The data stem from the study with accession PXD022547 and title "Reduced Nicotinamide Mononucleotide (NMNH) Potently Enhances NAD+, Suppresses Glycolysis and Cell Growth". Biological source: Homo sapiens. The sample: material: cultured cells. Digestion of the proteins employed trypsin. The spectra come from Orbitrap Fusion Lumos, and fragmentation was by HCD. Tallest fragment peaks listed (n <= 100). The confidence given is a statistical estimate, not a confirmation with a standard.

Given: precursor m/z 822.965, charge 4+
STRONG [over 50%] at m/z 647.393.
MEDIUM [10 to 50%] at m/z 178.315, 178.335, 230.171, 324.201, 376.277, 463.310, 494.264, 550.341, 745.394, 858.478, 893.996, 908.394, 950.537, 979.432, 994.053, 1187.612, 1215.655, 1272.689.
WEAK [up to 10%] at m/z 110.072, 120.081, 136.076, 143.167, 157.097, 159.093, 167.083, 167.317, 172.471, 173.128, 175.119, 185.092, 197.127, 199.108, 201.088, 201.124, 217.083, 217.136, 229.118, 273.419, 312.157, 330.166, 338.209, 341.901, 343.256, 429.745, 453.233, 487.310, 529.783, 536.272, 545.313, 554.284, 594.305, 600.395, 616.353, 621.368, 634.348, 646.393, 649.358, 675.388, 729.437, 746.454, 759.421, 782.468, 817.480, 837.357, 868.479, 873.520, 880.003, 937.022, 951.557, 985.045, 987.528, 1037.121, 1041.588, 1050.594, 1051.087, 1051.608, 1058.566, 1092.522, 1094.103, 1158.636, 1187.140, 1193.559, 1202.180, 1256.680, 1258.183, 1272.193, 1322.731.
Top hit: (tmt)-ISDAELEAELEK(tmt)LSLSEGGLVPSSK(tmt) (99%)
Intensity explained: 60% | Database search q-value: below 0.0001 | Source protein: Charged multivesicular body protein 7 (CHMP7, Q8WUX9) | Organism: Homo sapiens
What each peak is:
y1	376.277
y2	463.310
y3	550.341
y4	647.393
y4++	324.201
y5	746.454
b1	343.256
b3	545.313
b4	616.353
b5	745.394
b6	858.478
b7	987.528
b8	1058.566
b9	1187.612
b12++	893.996
b13++	950.537
b14++	994.053
b15++	1050.594
b16++	1094.103
b17++	1158.636
b18++	1187.140
b19++	1215.655
b20++	1272.193
y5-NH3	729.437
b14-H2O++	985.045
b15-H2O++	1041.588
internal PS-CO	157.097
internal PS-H2O	167.083
internal LS-CO	173.128
internal PS	185.092
internal VP	197.127
internal AE	201.088
internal LS	201.124
internal SE	217.083
internal LSE-H2O	312.157
internal LSE	330.166
internal EK(tmt)	487.310
internal LEK(tmt)	600.395
intact tag	230.171
b15++ iso1	1051.087
b20++ iso1	1272.689